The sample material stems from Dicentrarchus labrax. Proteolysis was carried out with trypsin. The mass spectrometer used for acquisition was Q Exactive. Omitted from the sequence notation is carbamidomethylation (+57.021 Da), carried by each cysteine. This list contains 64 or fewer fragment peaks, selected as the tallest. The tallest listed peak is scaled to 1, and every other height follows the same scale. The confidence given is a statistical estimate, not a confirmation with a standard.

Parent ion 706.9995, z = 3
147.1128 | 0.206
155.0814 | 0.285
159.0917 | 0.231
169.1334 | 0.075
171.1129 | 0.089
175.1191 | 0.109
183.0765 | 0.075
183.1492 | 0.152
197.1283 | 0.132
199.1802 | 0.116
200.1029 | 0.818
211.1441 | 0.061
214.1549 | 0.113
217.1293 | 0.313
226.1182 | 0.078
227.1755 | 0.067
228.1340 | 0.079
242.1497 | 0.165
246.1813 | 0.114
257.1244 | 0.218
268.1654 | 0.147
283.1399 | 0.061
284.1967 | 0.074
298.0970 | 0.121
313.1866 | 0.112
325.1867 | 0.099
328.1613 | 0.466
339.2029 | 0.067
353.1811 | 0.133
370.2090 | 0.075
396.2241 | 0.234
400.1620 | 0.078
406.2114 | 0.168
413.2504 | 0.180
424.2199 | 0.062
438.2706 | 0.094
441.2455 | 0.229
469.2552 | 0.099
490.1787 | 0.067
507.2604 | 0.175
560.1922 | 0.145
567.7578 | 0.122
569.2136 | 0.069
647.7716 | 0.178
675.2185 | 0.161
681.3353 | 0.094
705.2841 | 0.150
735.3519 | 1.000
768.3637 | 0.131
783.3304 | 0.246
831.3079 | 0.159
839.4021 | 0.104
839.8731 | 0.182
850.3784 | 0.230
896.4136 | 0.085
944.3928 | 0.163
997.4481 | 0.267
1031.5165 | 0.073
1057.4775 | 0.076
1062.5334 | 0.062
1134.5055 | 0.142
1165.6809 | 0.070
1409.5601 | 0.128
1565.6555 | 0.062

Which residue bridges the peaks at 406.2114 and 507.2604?
It works out to 101.0490, which fits threonine (T) (residue mass 101.0477).

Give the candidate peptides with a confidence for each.
AGAQIIGVN(+0.98)CHFDPMTCVK
Reliability: 99%

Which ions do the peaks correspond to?
147.11 -> y1, 171.11 -> internal IG, 199.18 -> internal II-CO, 200.10 -> b3, 214.15 -> internal QI-CO, 227.18 -> internal II, 242.15 -> internal QI, 246.18 -> y2, 257.12 -> internal GAQ, 284.20 -> internal IIG, 298.10 -> internal CH, 313.19 -> internal AQI, 328.16 -> b4, 370.21 -> internal GAQI, 400.16 -> internal HFD, 406.21 -> y3, 413.25 -> a5, 424.22 -> b5-NH3, 441.25 -> b5, 490.18 -> internal PMTC, 507.26 -> y4, 560.19 -> internal N(+0.98)CHF, 567.76 -> y9^2, 647.77 -> y10^2, 705.28 -> y11^2, 735.35 -> y6, 783.33 -> y13^2, 839.87 -> y14^2, 850.38 -> y7, 896.41 -> y15^2, 997.45 -> y8, 1134.51 -> y9, 1409.56 -> y11, 1565.66 -> y13